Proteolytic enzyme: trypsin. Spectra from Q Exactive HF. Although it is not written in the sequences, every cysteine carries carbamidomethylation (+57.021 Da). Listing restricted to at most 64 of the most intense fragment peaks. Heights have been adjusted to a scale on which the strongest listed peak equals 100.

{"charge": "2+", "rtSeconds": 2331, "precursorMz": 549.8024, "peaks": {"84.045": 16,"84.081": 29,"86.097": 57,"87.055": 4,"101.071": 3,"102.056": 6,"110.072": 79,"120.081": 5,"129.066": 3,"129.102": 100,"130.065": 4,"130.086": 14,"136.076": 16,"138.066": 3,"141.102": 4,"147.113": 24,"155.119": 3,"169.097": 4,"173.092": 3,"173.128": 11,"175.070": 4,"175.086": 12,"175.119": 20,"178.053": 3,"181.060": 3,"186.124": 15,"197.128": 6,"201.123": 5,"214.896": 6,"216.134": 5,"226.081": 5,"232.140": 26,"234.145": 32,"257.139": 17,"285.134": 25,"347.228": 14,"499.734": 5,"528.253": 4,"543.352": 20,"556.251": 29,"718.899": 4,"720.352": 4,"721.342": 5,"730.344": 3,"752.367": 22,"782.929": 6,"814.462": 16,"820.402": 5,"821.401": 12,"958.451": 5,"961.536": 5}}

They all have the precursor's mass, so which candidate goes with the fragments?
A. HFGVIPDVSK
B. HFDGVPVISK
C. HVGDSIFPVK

(B)
Match counts for b and y ions: 5 for A, 9 for B and 2 for C.

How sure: 0.99
Peak annotations: 84.081 = imm. K-NH3, 86.097 = imm. L/I, 110.072 = imm. H, 120.081 = imm. F, 129.102 = y1-H2O, 130.086 = y1-NH3, 147.113 = y1, 173.128 = internal-IS-CO, 197.128 = internal-VP, 201.123 = internal-IS, 216.134 = y2-H2O, 234.145 = y2, 257.139 = a2, 285.134 = b2, 347.228 = y3, 528.253 = a5, 543.352 = y5, 556.251 = b5, 752.367 = b7, 814.462 = y8, 961.536 = y9